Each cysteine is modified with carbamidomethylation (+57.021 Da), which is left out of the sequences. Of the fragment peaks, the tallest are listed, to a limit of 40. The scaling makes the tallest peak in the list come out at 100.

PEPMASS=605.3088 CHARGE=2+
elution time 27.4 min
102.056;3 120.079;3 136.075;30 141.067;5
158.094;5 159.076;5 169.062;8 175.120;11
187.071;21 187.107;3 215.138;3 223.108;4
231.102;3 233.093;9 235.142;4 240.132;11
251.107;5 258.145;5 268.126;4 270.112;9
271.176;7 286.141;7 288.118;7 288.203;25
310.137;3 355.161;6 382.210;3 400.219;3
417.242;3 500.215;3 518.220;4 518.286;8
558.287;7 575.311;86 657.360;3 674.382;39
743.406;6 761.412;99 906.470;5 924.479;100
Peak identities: 924.48 -> y8+; 761.41 -> y7+; 575.31 -> y5+; 674.38 -> y6+; 136.08 -> Y immonium; 288.20 -> y2+; 187.07 -> b2+; 175.12 -> y1+; 169.06 -> b2-H2O+; 518.29 -> y4+; 286.14 -> b3+; 271.18 -> y2-NH3+; 558.29 -> y5-NH3+; 288.12 -> int GTE; 743.41 -> y7-H2O+; 906.47 -> y8-H2O+; 258.15 -> a3+; 158.09 -> y1-NH3+; 159.08 -> a2+; 268.13 -> b3-H2O+; 518.22 -> b5-H2O+; 187.11 -> int SV; 657.36 -> y6-NH3+; 417.24 -> y3+; 400.22 -> y3-NH3+; 102.06 -> a1+
Interpretation: EGVYSVGTELR 0.99
Modifications: none | Chemical formula: C52H84N14O19 | Calculated mass: 1208.6037 Da | Mass error: -0.6 ppm | Bond coverage: 9 of 10 | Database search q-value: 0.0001 | Taxon: Oryctolagus cuniculus | Residues whose order the peaks leave open: E1-G2

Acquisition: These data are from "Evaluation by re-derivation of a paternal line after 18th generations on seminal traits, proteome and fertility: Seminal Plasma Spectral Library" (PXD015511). This sample is of Oryctolagus cuniculus origin. Sample details: strain: paternal line R; material: seminal plasma; extract: 1D SDS-PAGE gel slices, in-gel trypsin digest. Proteins were proteolysed with trypsin. The peptides were measured on TripleTOF 5600.